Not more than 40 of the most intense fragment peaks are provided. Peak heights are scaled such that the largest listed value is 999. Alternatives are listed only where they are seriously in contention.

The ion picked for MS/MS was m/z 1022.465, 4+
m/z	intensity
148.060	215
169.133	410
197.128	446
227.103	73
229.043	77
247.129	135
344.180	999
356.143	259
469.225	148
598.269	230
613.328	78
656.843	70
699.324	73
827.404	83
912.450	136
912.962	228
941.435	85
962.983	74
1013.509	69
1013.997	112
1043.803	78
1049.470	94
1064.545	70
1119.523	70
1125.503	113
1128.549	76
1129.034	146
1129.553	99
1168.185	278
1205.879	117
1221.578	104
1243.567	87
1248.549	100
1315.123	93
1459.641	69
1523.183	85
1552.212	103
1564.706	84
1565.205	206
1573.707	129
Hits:
1. KEREVTKGPAESPDEGITTTEGEGEC[+57.0215]EQTPEELEPVE - probable
Modified residues: carbamidomethylation on C26 | Calculated monoisotopic mass: 4085.8383 Da | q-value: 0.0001 | Protein: Microtubule-associated protein 1B (MAP1B, P46821) | Location: 880-916 | Organism: Homo sapiens | Measured neutral mass: 4085.831 Da | Order not fixed by the main ion series: K1-E11, P13-E15, G16-I17, T20-E21, G22-E23, G24-E25, C26-Q28, P30-E34
Interpreted peaks: y1 at 148.060; y2 at 247.129; y3 at 344.180; y8 at 941.435; y12 at 1459.641; b11²⁺ at 613.328; b12²⁺ at 656.843; b15²⁺ at 827.404; b17²⁺ at 912.450; b18²⁺ at 962.983; b19²⁺ at 1013.509; b21²⁺ at 1128.549; b23²⁺ at 1221.578; b28²⁺ at 1523.183; b29²⁺ at 1573.707; b29³⁺ at 1049.470; b34³⁺ at 1248.549; b29-H2O²⁺ at 1564.706; b29-NH3²⁺ at 1565.205; internal PV-CO at 169.133; internal PV at 197.128; internal PE at 227.103; internal PEE at 356.143; internal PEEL at 469.225; internal PEELE at 598.269

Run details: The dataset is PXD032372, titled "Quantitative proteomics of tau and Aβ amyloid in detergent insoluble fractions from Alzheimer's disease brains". The sample was prepared from Homo sapiens. Protease used: Lys-N. Fragment spectra were generated by HCD and measured on Orbitrap Eclipse.